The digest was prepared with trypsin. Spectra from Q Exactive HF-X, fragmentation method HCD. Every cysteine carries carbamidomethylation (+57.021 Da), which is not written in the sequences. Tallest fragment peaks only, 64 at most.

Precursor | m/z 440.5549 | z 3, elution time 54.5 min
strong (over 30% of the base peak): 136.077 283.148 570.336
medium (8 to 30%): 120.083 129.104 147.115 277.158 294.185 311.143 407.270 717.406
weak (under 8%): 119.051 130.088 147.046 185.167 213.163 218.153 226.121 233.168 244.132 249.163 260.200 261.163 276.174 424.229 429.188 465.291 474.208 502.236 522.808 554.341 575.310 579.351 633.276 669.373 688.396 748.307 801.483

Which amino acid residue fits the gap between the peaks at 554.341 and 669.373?
Gap 115.032: aspartate (D), residue mass 115.027.

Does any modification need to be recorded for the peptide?
No modification to report.

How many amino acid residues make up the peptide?
10 residues in total.

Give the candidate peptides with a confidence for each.
EFKDMDFFLK
Chance of being right: 0.99
Alternative assignments: none found

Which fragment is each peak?
147.115 is y1; 260.200 is y2; 407.270 is y3; 554.341 is y4; 669.373 is y5; 129.104 is y1-H2O; 130.088 is y1-NH3; 502.236 is b4-H2O; 633.276 is b5-H2O; 748.307 is b6-H2O; 120.083 is imm(F)

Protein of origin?
Transcriptional repressor NrdR (nrdR, A0AAW9JWU6, Carnobacterium maltaromaticum), residues 133 to 142.